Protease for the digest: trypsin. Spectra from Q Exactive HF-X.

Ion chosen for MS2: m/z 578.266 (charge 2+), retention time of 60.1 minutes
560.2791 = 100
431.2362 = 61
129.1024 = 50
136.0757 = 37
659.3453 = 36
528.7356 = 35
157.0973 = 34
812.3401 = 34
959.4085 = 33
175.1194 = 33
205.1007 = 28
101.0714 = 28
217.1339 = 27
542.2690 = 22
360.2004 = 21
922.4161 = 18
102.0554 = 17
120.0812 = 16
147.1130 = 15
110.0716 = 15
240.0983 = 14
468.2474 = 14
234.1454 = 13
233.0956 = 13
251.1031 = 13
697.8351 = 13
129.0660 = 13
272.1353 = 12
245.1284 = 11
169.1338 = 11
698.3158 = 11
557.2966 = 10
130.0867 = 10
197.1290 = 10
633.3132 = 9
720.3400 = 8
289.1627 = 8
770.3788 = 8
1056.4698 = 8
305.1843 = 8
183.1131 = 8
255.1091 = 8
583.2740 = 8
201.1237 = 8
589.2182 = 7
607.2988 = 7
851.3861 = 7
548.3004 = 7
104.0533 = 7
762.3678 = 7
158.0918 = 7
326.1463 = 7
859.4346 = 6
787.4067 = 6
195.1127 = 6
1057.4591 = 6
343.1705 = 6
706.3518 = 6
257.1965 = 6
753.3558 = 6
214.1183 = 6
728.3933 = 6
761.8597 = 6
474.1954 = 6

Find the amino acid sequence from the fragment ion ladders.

The neutral mass is 1154.517 Da for the 2+ precursor at m/z 578.266.

We read the y series from the C-terminus, starting from water plus a proton (19.018):
y1 147.1130: +128.0952 = K
y2 234.1454: +87.0324 = S
y3 305.1843: +71.0389 = A
y4 468.2474: +163.0631 = Y
y5 583.2740: +115.0266 = D
y7 812.3401: +229.0661 = possibly D + N
y8 959.4085: +147.0684 = F
y9 1056.4698: +97.0613 = P
Remainder from the last y ion to MH+: 99.05 = V

Putting the steps together: VPF[229.0661]DYASK. This is not a full sequence.

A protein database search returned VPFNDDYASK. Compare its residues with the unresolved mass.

ND accounts for the 229.0661 gap (calc. 229.070).
The whole peptide comes to 1154.524 Da, against 1154.517 measured.

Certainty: almost certain, 99%
Explained peaks: 120.0812 F immonium; 129.1024 y1-H2O; 130.0867 y1-NH3; 136.0757 Y immonium; 147.1130 y1; 169.1338 a2; 197.1290 b2; 234.1454 y2; 305.1843 y3; 468.2474 y4; 528.7356 y9^2; 583.2740 y5; 812.3401 y7; 959.4085 y8; 1056.4698 y9